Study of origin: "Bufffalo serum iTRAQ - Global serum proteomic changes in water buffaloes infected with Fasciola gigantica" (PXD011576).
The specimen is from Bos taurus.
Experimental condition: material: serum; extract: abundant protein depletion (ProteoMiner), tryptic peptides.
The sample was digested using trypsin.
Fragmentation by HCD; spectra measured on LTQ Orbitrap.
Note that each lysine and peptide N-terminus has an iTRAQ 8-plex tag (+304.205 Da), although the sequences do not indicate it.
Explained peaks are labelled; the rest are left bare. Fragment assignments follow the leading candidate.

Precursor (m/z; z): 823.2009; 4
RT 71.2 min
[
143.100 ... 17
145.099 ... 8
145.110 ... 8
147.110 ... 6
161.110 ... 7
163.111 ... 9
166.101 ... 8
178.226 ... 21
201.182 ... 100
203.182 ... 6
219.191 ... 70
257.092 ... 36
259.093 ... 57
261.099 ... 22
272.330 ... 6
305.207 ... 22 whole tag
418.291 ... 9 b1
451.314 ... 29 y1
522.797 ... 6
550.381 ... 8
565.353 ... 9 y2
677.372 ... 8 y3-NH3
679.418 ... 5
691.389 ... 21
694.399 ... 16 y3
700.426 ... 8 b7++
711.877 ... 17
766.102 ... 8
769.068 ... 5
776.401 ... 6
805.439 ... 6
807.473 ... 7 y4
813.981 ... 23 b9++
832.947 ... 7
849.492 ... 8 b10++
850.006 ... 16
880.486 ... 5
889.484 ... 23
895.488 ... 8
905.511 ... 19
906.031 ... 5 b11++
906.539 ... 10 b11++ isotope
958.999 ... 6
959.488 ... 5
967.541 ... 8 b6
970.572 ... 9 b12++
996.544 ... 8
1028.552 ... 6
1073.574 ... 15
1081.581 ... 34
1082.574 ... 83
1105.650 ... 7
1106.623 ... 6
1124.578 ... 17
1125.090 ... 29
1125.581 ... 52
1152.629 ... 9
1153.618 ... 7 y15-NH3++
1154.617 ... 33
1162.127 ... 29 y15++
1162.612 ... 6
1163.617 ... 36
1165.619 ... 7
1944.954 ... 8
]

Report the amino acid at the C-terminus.
Lysine, written K.

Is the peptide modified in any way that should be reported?
Negative.

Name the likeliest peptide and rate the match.
LASYLDKVQALEEANNDLENK
Est. probability: 0.99

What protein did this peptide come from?
Keratin, type I cytoskeletal 9 (KRT9, P35527, Homo sapiens), residues 164 to 184.

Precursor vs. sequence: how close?
Calculated m/z: 823.2065; error: -6.8 ppm.